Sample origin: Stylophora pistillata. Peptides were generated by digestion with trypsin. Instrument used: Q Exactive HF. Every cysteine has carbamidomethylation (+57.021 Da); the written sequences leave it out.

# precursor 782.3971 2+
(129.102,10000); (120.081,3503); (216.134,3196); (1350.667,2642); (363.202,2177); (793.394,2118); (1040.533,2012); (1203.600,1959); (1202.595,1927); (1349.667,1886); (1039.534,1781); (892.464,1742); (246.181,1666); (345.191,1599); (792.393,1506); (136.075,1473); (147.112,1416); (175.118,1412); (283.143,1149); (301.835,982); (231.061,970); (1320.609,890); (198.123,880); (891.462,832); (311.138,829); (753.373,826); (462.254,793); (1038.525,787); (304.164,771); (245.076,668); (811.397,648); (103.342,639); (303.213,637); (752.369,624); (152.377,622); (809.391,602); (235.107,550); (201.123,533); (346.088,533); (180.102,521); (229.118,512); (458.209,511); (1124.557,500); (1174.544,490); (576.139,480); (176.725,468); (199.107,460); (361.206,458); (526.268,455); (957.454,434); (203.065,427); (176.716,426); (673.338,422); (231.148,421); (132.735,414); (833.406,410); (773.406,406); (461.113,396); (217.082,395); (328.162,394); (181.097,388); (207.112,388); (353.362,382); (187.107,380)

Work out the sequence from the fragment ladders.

The precursor's neutral mass is 1562.780 Da, given m/z 782.3971 and charge 2+.

y series, C-terminal residue first, counted from water plus a proton (19.018):
y1 147.112: +128.094 = K
y2 246.181: +99.069 = V
y3 361.206: +115.025 = D
y4 462.254: +101.048 = T
y(n) 792.393: +330.139 = residues left unassigned
y(n) 891.462: +99.069 = V
y(n) 1038.525: +147.063 = F
Between the last y ion and the whole peptide (MH+): 525.26 = residues left unassigned

Start at 1.007 (a proton) and follow the b series from the N-terminus:
b2 216.134: +215.127 = a gap (could be K + S, in either order)
b3 363.202: +147.068 = F
b4 526.268: +163.066 = Y
b5 673.338: +147.070 = F
b(n) 1203.600: +530.262 = residues left unassigned
How far from the last b ion to MH+ minus water? 342.18 = a gap (could be R + W, in either order)

Combined: <215.127>FYFV<330.139>TDVK. These steps give only the mass of each gap.

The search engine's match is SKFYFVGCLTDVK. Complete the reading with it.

215.127: SK, 215.127 by calculation
330.139: GC[Carbamidomethyl]L, 330.136 by calculation
Its calculated mass is 1562.780 Da, and the precursor gives 1562.780.

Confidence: 99%
Assignments:
120.081  imm(F)
129.102  y1-H2O
136.075  imm(Y)
147.112  y1
198.123  b2-H2O
199.107  b2-NH3
216.134  b2
246.181  y2
304.164  internal FVG
345.191  b3-H2O
361.206  y3
363.202  b3
458.209  internal FYF
462.254  y4
526.268  b4
673.338  b5
792.393  y7
891.462  y8
1038.525  y9
1203.600  b10